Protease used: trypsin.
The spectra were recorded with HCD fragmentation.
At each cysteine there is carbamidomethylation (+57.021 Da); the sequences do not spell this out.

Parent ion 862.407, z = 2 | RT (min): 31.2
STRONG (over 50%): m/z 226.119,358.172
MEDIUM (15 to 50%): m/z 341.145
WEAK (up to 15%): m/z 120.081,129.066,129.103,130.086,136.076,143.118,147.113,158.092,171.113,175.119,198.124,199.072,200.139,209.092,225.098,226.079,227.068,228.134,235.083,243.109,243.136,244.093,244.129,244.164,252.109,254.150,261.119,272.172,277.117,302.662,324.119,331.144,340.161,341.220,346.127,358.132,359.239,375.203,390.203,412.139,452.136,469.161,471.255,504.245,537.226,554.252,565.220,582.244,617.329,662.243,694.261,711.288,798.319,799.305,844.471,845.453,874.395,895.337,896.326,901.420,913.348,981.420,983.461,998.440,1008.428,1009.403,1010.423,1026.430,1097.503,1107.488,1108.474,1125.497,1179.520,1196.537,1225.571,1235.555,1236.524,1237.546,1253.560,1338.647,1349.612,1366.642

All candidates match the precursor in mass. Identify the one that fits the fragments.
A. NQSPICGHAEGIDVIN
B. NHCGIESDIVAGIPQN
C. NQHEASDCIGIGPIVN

Final answer: B, NHCGIESDIVAGIPQN.

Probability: 99%
Assignments: 358.172 (y3), 226.119 (internal-PQ), 341.145 (y3-NH3), 913.348 (b8), 1253.560 (b12), 1026.430 (b9), 261.119 (y2), 198.124 (internal-PQ-CO), 243.109 (y2-H2O), 244.093 (y2-NH3), 1366.642 (b13), 1125.497 (b10), 252.109 (b2), 711.288 (b6), 1196.537 (b11), 1338.647 (a13), 582.244 (b5), 412.139 (b3), 896.326 (b8-NH3), 998.440 (a9), 228.134 (internal-VAG), 1009.403 (b9-NH3), 1236.524 (b12-NH3), 471.255 (y4), 469.161 (b4), 554.252 (b10-H2O^2), 1108.474 (b10-NH3), 340.161 (y3-H2O), 798.319 (b7), 1349.612 (b13-NH3), 895.337 (b8-H2O), 1008.428 (b9-H2O), 694.261 (b6-NH3), 565.220 (b5-NH3), 1097.503 (a10), 452.136 (b4-NH3), 143.118 (internal-GI-CO), 235.083 (b2-NH3), 1179.520 (b11-NH3), 171.113 (internal-GI), 1235.555 (b12-H2O), 129.066 (internal-AG), 341.220 (internal-IVAG), 331.144 (internal-CGI), 1107.488 (b10-H2O), 243.136 (internal-IE)